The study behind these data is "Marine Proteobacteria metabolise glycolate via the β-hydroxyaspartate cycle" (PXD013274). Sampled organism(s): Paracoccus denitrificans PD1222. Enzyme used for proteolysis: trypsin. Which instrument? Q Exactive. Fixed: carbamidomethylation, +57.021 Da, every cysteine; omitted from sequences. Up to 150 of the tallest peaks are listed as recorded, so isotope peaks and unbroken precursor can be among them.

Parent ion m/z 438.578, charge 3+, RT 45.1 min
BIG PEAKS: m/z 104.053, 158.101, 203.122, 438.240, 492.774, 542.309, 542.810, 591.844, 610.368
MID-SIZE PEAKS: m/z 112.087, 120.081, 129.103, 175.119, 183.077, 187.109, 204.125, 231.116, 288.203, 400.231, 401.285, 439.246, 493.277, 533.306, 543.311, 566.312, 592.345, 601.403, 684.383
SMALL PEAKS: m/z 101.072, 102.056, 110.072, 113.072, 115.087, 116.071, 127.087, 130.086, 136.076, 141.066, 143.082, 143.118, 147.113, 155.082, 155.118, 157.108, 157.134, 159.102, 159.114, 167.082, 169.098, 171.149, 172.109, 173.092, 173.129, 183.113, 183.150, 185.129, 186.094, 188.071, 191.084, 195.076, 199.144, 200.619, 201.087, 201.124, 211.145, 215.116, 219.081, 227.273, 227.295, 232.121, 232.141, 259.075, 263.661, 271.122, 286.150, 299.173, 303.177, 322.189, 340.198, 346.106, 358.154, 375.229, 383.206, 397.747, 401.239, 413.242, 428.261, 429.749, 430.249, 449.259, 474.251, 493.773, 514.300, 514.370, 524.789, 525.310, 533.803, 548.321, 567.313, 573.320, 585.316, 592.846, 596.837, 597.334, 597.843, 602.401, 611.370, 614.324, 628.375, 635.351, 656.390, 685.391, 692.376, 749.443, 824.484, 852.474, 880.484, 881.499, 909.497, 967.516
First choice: MVVSMRPIPAGR
Confidence: 0.99
Lower-ranked matches: none close
Calculated monoisotopic mass: 1312.7108 Da; Explained intensity: 66%; Cleavages seen: 9 of 11; Order taken from the database: M5-R6, P7-I8
Peaks accounted for:
- 104.053: Imm-M
- 112.087: Imm-R-NH3
- 157.108: y1-H2O
- 159.114: int. VS-CO
- 169.098: int. PA
- 171.149: int. VV-CO
- 175.119: y1
- 183.150: int. PI-CO
- 187.109: int. VS
- 191.084: int. SM-CO
- 199.144: int. VV
- 200.619: y4++
- 203.122: a2
- 204.125: a2 isotope
- 211.145: int. PI
- 215.116: y2-NH3
- 219.081: int. SM
- 231.116: b2
- 232.121: b2 isotope
- 232.141: y2
- 286.150: y3-NH3
- 303.177: y3
- 375.229: y7-NH3++
- 383.206: y4-NH3
- 400.231: y4
- 449.259: y8++
- 474.251: int. VSMR
- 492.774: y9++
- 493.277: y9++ isotope
- 533.306: y10-H2O++
- 533.803: y10-H2O++ isotope
- 542.309: y10++
- 542.810: y10++ isotope
- 543.311: y10++ 2nd isotope
- 591.844: y11++
- 592.345: y11++ isotope
- 592.846: y11++ 2nd isotope
- 610.368: y6
- 611.370: y6 isotope
- 749.443: y7-NH3
- 880.484: y8-NH3
- 967.516: y9-NH3